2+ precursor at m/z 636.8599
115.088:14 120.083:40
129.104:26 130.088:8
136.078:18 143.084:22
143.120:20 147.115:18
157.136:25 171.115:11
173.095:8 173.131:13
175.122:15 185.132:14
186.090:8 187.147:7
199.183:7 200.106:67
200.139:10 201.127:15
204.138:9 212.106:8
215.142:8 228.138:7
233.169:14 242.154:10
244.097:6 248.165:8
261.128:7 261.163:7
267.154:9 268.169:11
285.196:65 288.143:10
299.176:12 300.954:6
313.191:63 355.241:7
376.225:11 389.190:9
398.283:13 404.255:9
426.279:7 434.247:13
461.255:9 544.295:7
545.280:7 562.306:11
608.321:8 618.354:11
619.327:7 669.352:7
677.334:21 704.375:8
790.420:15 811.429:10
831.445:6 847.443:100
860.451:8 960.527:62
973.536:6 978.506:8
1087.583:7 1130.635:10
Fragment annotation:
147.115: y(1)+ +K
248.165: y(2)+ +T
434.247: y(3)+ +W
562.306: y(4)+ +Q
677.334: y(5)+ +D
790.420: y(6)+ +I
847.443: y(7)+ +G
960.527: y(8)+ +I
1130.635: y(10)+ +GL
143.084: b(2)+ +AA
200.106: b(3)+ +G
313.191: b(4)+ +L
426.279: b(5)+ +I
129.104: y(1)-H2O+
130.088: y(1)-NH3+
544.295: y(4)-H2O+
545.280: y(4)-NH3+
115.088: a(2)+
285.196: a(4)+
398.283: a(5)+
143.120: int GL-CO
171.115: int GL
242.154: int AGL
244.097: int DQ
355.241: int AGLI
Call: AAGLIGIDQWTK 0.99
Mass error: +14.0 ppm
Share of listed intensity explained: 60%
Bond coverage: 10 of 11
Species: Brochothrix thermosphacta
Observed mass: 1271.705 Da
Stretches of unproven order: none

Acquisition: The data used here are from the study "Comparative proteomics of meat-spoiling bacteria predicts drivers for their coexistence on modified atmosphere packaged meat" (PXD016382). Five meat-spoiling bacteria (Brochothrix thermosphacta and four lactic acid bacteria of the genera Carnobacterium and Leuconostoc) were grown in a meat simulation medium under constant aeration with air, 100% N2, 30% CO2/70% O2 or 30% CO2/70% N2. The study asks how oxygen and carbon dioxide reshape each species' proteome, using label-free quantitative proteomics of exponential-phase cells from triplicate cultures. Experimental condition: material: bacterial cells; medium: meat simulation medium; time: exponential growth phase. Digestion protease: trypsin. MS2 spectra: HCD, acquired on Q Exactive HF-X.